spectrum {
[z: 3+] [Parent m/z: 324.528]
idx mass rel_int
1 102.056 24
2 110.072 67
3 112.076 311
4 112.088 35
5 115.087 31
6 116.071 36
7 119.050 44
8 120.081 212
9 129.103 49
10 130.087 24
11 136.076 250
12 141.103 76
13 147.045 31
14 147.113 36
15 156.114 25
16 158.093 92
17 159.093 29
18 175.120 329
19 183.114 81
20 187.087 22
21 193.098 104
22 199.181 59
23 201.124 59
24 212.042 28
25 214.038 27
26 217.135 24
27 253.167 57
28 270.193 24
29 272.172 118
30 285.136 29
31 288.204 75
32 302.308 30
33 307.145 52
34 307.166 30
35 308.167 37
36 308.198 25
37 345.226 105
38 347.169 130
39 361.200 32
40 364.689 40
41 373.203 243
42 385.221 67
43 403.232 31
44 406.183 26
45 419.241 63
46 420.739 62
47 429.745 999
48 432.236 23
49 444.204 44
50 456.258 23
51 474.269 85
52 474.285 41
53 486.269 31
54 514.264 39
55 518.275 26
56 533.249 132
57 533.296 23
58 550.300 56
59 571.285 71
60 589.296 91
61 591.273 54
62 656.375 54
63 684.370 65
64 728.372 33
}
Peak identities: y1 +R at 175.120 | y2 +L at 288.204 | y3 +G at 345.226 | y4 +E at 474.269 | y5 +D at 589.296 | y6(2+) +R at 373.203 | y7(2+) +L at 429.745 | b6 at 684.370 | y1-NH3 at 158.093 | y2-H2O at 270.193 | y4-H2O at 456.258 | y5-H2O at 571.285 | y6-NH3 at 728.372 | y6-NH3(2+) at 364.689 | y7-H2O(2+) at 420.739 | a2 at 199.181 | a6 at 656.375 | internal LRD at 385.221 | internal LRDE at 514.264 | imm E at 102.056 | imm R-NH3 at 112.088
Peptide: LLRDEGLR [99%]
Elemental formula: C41H74N14O13 | Calculated monoisotopic mass: 970.5560 Da | Matched intensity: 50% | Bonds covered: 7 of 7 | Protein: Vesicle-associated membrane protein-associated protein A (VAPA, Q0VCY1) | Location: 195-202 | Organism: Bos taurus | Observed mass: 970.562 Da

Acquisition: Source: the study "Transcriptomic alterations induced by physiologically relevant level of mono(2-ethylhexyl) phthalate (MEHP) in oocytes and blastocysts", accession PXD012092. Sample from Bos taurus. Recorded for this sample: material: in vitro matured oocytes (pool of 200). The proteins underwent trypsin digestion. The mass spectrometer was Q Exactive.